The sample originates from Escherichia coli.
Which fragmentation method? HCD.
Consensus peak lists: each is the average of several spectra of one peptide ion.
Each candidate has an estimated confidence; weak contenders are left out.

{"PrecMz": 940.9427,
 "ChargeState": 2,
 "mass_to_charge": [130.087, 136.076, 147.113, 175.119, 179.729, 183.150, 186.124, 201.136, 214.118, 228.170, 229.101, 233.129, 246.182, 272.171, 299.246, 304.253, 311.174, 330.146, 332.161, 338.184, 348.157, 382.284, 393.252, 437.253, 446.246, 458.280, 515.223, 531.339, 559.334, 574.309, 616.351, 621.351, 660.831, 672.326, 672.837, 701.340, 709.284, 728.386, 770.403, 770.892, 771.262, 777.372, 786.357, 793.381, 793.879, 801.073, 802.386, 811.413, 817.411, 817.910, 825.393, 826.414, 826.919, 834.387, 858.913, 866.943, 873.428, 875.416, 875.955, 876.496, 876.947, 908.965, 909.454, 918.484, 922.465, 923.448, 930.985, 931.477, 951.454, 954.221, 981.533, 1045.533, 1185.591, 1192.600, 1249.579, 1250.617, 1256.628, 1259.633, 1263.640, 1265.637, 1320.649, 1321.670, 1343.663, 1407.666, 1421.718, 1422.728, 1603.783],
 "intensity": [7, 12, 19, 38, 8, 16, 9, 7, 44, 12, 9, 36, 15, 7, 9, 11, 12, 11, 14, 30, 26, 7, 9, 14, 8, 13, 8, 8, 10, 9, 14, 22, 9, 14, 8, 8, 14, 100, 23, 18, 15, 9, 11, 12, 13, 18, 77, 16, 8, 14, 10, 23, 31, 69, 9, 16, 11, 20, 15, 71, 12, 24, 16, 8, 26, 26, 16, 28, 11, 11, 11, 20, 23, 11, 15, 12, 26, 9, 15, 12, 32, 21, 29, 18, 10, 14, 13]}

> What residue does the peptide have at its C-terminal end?
That is arginine (R).

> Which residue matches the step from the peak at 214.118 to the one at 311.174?
The gap is 97.056, which matches proline (P), residue mass 97.053.

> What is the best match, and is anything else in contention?
VNPYSAGM(ox)GLM(ox)PGHVYR
Confidence: 99%

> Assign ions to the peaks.
136.076 [imm(Y)], 175.119 [y1], 186.124 [a2], 214.118 [b2], 311.174 [b3], 330.146 [int(PYS-H2O)], 338.184 [y2], 348.157 [int(PYS)], 437.253 [y3], 574.309 [y4], 660.831 [y12(2+)], 728.386 [y6], 777.372 [y14-NH3(2+)], 802.386 [y15-CH4SO(2+)], 825.393 [y15-H2O(2+)], 834.387 [y15(2+)], 875.416 [y7], 981.533 [y9-CH4SO], 1045.533 [y9], 1185.591 [y11-CH4SO], 1192.600 [y10], 1249.579 [y11], 1256.628 [y12-CH4SO], 1320.649 [y12], 1321.670 [y12 iso1], 1343.663 [y13-CH4SO], 1407.666 [y13], 1603.783 [y15-CH4SO]